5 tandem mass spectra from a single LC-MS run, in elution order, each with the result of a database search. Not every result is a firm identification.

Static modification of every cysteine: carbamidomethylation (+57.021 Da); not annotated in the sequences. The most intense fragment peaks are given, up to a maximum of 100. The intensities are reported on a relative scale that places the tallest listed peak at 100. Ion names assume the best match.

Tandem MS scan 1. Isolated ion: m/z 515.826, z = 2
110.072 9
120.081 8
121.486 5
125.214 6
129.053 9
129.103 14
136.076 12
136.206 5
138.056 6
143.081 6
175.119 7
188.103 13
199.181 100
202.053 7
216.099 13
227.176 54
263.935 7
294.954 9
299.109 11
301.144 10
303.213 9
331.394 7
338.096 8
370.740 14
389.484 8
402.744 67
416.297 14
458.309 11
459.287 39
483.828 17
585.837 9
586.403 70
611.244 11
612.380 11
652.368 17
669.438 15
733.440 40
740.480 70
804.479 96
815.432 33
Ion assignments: a2 (199.181); y7 (804.479); y7-CH4SO (740.480); y5 (586.403); y7^2+ (402.744); b2 (227.176); y6 (733.440); y8^2+ (459.287); precursor-CH4SO^2+ (483.828); y6-CH4SO (669.438); y7-CH4SO^2+ (370.740); y1-H2O (129.103); y3 (416.297); y2 (303.213)
Matches:
1. LLAM[Oxidation]AVIRK (near certain, 99%)
Chemical formula: C46H87N13O11S
Calculated mass: 1029.6369 Da
Taxon: Homo sapiens
Order taken from the database: A5-V6, R8-K9

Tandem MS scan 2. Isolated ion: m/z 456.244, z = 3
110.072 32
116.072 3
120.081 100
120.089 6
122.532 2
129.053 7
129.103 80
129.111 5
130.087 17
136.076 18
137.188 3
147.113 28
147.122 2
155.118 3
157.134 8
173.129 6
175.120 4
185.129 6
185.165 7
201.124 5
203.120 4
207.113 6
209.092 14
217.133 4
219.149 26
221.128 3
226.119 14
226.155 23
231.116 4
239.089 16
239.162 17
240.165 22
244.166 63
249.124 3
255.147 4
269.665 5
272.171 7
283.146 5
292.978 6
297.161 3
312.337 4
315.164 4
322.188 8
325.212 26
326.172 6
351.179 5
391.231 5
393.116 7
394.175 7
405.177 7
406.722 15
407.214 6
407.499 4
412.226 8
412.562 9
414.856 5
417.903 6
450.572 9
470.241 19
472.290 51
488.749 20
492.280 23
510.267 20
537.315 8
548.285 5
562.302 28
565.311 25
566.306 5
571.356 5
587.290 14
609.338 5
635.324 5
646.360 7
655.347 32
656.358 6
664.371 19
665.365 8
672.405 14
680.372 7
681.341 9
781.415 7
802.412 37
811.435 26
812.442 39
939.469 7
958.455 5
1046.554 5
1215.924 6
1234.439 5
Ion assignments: imm F (120.081); y1-H2O (129.103); y2 (244.166); y6 (802.412); imm H (110.072); y5 (655.347); y1 (147.113); y9^2+ (562.302); b5 (565.311); y2-H2O (226.155); y4 (492.280); b8^2+ (488.749); y7^2+ (470.241); imm Y (136.076); y1-NH3 (130.087); b2-H2O (226.119); precursor-NH3^3+ (450.572); a5 (537.315); int AL-CO (157.134); int ALH (322.188); y7 (939.469); int AL (185.129); y10^3+ (417.903); y3 (391.231); b5-NH3 (548.285); b3 (315.164); b3-H2O (297.161); int TF (249.124); int TF-CO (221.128)
Matches:
1. DKALHFYTFPK (near certain, 99%)
Chemical formula: C67H95N15O16
Calculated mass: 1365.7081 Da
Taxon: Homo sapiens
Order taken from the database: none

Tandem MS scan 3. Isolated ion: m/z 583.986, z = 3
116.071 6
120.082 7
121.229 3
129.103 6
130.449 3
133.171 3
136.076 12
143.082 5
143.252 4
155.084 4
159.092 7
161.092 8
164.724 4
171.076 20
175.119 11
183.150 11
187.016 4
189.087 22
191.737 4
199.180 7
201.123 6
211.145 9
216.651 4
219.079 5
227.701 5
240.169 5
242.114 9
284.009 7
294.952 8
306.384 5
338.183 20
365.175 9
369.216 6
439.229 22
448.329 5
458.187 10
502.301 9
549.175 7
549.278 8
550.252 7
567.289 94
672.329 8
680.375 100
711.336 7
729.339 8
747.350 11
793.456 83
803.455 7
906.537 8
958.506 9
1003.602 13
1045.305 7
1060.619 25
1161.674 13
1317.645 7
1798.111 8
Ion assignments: y5 (680.375); y4 (567.289); y6 (793.456); y9 (1060.619); y3 (439.229); b2 (189.087); b2-H2O (171.076); y2 (338.183); y10 (1161.674); y8 (1003.602); imm Y (136.076); b8 (747.350); int PI-CO (183.150); y1 (175.119); b5-H2O (458.187); y8^2+ (502.301); int PI (211.145); b3-H2O (242.114); a2 (161.092); y4-H2O (549.278); y7 (906.537); b8-H2O (729.339); b7-H2O (672.329); int ITGP (369.216); int GP (155.084)
Matches:
1. STATDITGPIILQTYR (near certain, 99%)
Chemical formula: C77H128N20O26
Calculated mass: 1748.9309 Da
Order taken from the database: S1-T2, A3-I6

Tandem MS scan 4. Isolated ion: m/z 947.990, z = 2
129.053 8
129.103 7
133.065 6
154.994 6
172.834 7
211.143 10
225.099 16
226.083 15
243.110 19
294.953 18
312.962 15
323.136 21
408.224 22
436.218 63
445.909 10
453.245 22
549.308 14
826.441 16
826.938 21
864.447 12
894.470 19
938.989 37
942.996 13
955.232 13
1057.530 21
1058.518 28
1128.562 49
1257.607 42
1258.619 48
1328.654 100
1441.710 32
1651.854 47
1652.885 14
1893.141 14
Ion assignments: y12 (1328.654); b4-NH3 (436.218); y10 (1128.562); y11 M+1 (1258.619); y15 (1651.854); y11 (1257.607); precursor-NH3^2+ (938.989); y13 (1441.710); b4 (453.245); y9 (1057.530); y15^2+ M+1 (826.938); b3-NH3 (323.136); b2 (243.110); y8 (894.470); b2-H2O (225.099); y15^2+ (826.441); b2-NH3 (226.083); b5-NH3 (549.308); int PL (211.143); y1-H2O (129.103)
Matches:
1. QNPLLAEAYSNLGNVYK isolated at M+1 (very likely, 90%)
Chemical formula: C85H132N22O27
Calculated mass: 1892.9632 Da
Taxon: Homo sapiens
Order taken from the database: Q1-N2, P3-L4, S10-K17

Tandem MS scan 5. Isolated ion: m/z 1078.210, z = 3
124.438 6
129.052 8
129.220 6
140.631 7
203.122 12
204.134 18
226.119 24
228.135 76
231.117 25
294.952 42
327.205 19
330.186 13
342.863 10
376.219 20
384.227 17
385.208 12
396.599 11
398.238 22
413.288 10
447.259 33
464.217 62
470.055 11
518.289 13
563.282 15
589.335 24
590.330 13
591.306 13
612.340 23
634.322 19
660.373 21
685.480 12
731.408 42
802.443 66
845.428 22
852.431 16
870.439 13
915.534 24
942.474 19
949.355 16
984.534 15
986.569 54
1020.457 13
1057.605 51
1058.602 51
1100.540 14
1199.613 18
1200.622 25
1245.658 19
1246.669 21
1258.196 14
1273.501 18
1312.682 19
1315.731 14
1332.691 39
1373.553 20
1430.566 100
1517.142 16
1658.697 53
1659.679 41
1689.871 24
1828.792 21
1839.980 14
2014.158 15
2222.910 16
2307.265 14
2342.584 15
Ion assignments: y9 (802.443); y11 (986.569); y12 M+1 (1058.602); y12 (1057.605); y8 (731.408); y15 (1332.691); y4 (447.259); b2 (231.117); y26-H2O^2+ (1200.622); y10 (915.534); y6 (589.335); y14 M+1 (1246.669); y7 (660.373); y3 (376.219); int AALA (327.205); y14 (1245.658); b9 (942.474); b13 (1312.682); b12 (1199.613); b11 (1100.540); b3 (330.186); y5 (518.289); a2 (203.122)
Matches:
1. MVVPTQSAQGTVIGSSPQMSGMAALAAAAAATQK isolated at M+1 (likely, 65%)
2. MVVPTQSAQGTVIGSSPQ[Deamidated]MSGMAALAAAAAATQK (long shot, 20%)
The extra dalton could be deamidation or an isotope peak.
Taxon: Homo sapiens

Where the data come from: The sample under study is from Homo sapiens. Proteins were cut into peptides with trypsin. Peptides were fragmented with HCD.